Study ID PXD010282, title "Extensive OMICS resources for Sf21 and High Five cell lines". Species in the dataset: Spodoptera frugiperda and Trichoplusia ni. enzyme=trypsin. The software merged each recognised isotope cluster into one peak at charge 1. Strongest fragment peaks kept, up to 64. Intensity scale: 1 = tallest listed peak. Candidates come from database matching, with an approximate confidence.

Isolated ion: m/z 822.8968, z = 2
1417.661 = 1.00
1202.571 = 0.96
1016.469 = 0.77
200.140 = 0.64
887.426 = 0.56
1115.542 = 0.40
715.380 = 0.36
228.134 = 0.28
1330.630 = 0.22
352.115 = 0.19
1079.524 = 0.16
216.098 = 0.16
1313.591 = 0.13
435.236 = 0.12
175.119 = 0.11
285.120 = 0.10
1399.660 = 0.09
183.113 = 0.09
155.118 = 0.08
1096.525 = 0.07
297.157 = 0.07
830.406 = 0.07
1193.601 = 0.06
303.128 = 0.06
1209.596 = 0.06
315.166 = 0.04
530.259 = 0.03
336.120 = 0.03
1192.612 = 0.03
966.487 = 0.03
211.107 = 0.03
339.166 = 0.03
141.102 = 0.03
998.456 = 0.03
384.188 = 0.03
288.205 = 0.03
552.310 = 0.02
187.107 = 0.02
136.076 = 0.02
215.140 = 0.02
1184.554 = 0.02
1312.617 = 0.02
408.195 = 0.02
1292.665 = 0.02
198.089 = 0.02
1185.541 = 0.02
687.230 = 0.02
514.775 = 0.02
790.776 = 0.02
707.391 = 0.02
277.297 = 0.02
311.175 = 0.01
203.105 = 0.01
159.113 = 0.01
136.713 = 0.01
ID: NISQSVEGDYTYLR 0.99
Modifications: none
Error: -0.0 ppm
Bonds covered: 11 of 13
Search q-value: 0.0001
Observed mass: 1643.779 Da
Annotation: [(136.076, "imm(Y)"), (159.113, "internal-SV-CO"), (175.119, "y1"), (187.107, "internal-SV"), (198.089, "internal-SQ-H2O"), (200.140, "a2"), (211.107, "b2-NH3"), (216.098, "internal-SQ"), (228.134, "b2"), (285.120, "internal-SQS-H2O"), (288.205, "y2"), (297.157, "b3-H2O"), (303.128, "internal-SQS"), (315.166, "b3"), (336.120, "internal-GDY"), (530.259, "b5"), (552.310, "y4"), (715.380, "y5"), (830.406, "y6"), (887.426, "y7"), (998.456, "y8-H2O"), (1016.469, "y8"), (1115.542, "y9"), (1184.554, "y10-H2O"), (1185.541, "y10-NH3"), (1202.571, "y10"), (1312.617, "y11-H2O"), (1313.591, "y11-NH3"), (1330.630, "y11"), (1399.660, "y12-H2O"), (1417.661, "y12")]